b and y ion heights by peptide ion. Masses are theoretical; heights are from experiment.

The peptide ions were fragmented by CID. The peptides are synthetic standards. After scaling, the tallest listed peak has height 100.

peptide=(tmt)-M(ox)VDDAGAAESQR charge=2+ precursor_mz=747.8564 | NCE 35
377.206	5	b1
390.210	20	y3
476.274	2	b2
519.252	3	y4
590.289	5	y5
591.301	20	b3
661.326	3	y6
706.328	51	b4
718.348	10	y7
777.365	4	b5
789.385	100	y8
834.386	3	b6
904.412	59	y9
905.424	29	b7
976.461	5	b8
1019.439	10	y10
1105.503	15	b9
1118.507	13	y11
1192.535	1	b10
1320.594	3	b11

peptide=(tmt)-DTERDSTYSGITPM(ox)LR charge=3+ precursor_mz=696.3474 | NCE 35
423.711	50	b5^2
599.283	25	b8^2
633.339	25	y5
642.799	100	b9^2
671.310	50	b10^2
678.827	75	y12^2
727.852	25	b11^2
756.877	25	y13^2
778.375	75	b12^2
871.923	25	y15^2

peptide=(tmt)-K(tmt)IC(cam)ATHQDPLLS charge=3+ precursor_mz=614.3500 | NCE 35
429.271	15	y4
430.775	3	b3^2
466.294	3	b4^2
516.817	3	b5^2
571.269	6	y10^2
585.347	15	b6^2
649.376	15	b7^2
706.890	100	b8^2
755.416	6	b9^2
811.958	21	b10^2

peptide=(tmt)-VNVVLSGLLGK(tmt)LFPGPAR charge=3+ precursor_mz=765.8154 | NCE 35
329.239	17	b1
343.209	5	y3
400.230	5	y4
443.282	21	b2
497.283	65	y5
542.350	34	b3
557.850	5	y8^2
586.361	29	y9^2
641.418	40	b4
642.903	24	y10^2
644.352	35	y6
699.445	5	y11^2
727.956	22	y12^2
754.502	16	b5
757.436	16	y7
770.005	43	b11^2
771.472	15	y13^2
826.547	90	b12^2
828.014	24	y14^2
841.534	10	b6
877.548	27	y15^2
898.556	20	b7
900.082	73	b13^2
927.082	20	y16^2
948.608	2	b14^2
977.119	21	b15^2
984.104	100	y17^2
1011.640	20	b8
1025.645	1	b16^2
1061.164	21	b17^2
1114.693	6	y8
1124.724	11	b9
1171.715	24	y9
1181.745	4	b10
1284.799	8	y10
1397.883	3	y11
1454.905	6	y12
1541.937	6	y13
1652.088	1	b12
1655.021	5	y14
1754.089	2	y15
1799.156	2	b13

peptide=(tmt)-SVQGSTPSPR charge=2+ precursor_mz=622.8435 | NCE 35
175.119	2	y1
272.172	12	y2
317.202	42	b1
359.204	3	y3
415.212	3	y8^2
416.271	33	b2
456.257	40	y4
544.329	48	b3
557.304	15	y5
601.351	98	b4
644.336	10	y6
688.383	32	b5
701.358	53	y7
789.430	100	b6
829.416	67	y8
886.483	2	b7
928.485	50	y9
973.515	72	b8
1070.568	12	b9

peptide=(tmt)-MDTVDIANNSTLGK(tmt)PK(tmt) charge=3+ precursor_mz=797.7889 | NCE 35
361.211	8	b1
376.276	16	y1
415.797	10	y3^2
444.308	27	y4^2
473.328	100	y2
476.238	43	b2
500.850	11	y5^2
551.373	10	y6^2
577.285	9	b3
594.889	81	y7^2
676.354	12	b4
708.932	21	y9^2
744.451	22	y10^2
791.381	62	b5
830.586	11	y3
858.506	23	y12^2
887.608	46	y4
904.465	21	b6
908.041	5	y13^2
958.565	50	y14^2
960.019	69	b14^2
975.502	23	b7
1000.692	18	y5
1008.545	6	b15^2
1016.078	8	y15^2
1089.545	12	b8
1101.740	13	y6
1188.772	4	y7
1203.588	5	b9
1302.815	2	y8
1416.858	3	y9
1487.895	2	y10
1561.773	1	b13

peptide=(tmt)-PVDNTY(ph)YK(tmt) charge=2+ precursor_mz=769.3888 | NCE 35
376.276	20	y1
426.291	15	b2
539.339	8	y2
541.318	100	b3
556.747	2	y6^2
606.281	1	y7^2
655.361	14	b4
756.409	4	b5
782.369	5	y3
883.416	12	y4
997.459	69	y5
999.439	5	b6
1112.486	19	y6
1162.502	10	b7
1211.555	5	y7

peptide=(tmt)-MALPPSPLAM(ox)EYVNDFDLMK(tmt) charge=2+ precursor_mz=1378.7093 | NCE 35
432.248	23	b2
507.316	4	y2
545.332	64	b3
620.400	13	y3
642.385	4	b4
735.427	3	y4
751.874	1	y10^2
826.469	6	b6
882.496	12	y5
965.978	2	y14^2
997.523	3	y6
1009.494	3	y15^2
1036.606	5	b8
1106.547	100	y17^2
1107.643	13	b9
1111.566	10	y7
1163.089	5	y18^2
1210.634	7	y8
1254.679	2	b10
1502.740	4	y10
1645.853	3	b13
1649.775	5	y11
1720.812	6	y12
1759.896	1	b14
1833.896	1	y13
1874.923	5	b15
1930.949	11	y14

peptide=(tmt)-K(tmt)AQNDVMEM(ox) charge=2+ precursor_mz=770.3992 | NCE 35
295.096	2	y2
426.136	3	y3
450.787	3	b4^2
508.300	92	b5^2
525.205	2	y4
557.835	31	b6^2
587.428	9	b1
623.355	62	b7^2
640.232	1	y5
658.465	4	b2
687.876	100	b8^2
754.275	6	y6
786.524	4	b3
882.333	2	y7
900.567	4	b4
953.370	3	y8
1015.594	11	b5
1114.662	13	b6
1245.703	9	b7
1374.745	3	b8